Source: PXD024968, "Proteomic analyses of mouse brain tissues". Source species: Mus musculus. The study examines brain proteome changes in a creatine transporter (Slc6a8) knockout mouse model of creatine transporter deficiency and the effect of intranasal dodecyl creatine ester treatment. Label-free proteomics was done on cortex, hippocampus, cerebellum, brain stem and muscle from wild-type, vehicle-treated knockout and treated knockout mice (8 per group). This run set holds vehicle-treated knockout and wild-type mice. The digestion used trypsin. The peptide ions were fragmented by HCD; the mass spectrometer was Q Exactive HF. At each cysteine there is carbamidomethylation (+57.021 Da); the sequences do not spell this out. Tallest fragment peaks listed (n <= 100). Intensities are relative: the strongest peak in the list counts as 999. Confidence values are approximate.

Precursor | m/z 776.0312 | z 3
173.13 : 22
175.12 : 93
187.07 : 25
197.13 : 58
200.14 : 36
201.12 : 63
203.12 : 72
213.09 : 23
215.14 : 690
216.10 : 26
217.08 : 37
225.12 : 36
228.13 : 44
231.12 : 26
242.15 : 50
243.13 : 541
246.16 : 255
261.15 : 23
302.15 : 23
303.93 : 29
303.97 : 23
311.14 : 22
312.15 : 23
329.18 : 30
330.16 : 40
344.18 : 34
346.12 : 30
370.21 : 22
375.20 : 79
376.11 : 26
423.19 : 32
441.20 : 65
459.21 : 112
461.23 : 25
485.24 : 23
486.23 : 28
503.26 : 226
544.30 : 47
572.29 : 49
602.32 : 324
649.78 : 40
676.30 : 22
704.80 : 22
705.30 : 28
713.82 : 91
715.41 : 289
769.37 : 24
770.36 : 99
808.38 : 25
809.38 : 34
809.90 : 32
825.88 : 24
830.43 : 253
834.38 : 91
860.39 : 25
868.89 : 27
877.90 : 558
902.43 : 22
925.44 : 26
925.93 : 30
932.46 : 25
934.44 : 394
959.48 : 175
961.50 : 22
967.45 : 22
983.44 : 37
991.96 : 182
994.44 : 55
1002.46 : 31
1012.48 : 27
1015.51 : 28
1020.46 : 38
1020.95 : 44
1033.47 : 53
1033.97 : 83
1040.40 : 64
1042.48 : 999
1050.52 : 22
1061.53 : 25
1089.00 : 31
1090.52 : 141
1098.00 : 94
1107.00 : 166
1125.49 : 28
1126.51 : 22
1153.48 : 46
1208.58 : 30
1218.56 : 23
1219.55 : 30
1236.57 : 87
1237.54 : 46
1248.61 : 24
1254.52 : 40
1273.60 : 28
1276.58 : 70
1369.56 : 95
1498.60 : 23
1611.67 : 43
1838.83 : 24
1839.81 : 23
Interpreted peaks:
y15²⁺: 877.90
y16²⁺: 934.44
y6: 715.41
y19-NH3²⁺: 1090.52
b4: 459.21
p-NH3³⁺: 770.36
y1: 175.12
y14²⁺: 834.38
b4-H2O: 441.20
b5: 572.29
a5: 544.30
b14: 1611.67
b3: 330.16
b11: 1254.52
b2: 217.08
y16-NH3²⁺: 925.93
y15-H2O²⁺: 868.89
y16-H2O²⁺: 925.44
b8: 860.39
y14-NH3²⁺: 825.88
b3-H2O: 312.15
Best match: [Acetyl]-SSLEISNSCFSPEMRLPSSR, fairly confident
Mods: acetylation on the N-terminus | Calculated monoisotopic mass: 2325.0729 Da | Precursor error: -0.5 ppm | Share of listed intensity explained: 26% | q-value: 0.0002 | Protein match: Molybdenum cofactor synthesis 2 (Mocs2, E9PVP5) | Residues: 2-21 | Organism: Mus musculus | Order not shown by the fragments: S1-S2, N7-S8, C9-S11, P12-M14, R15-S19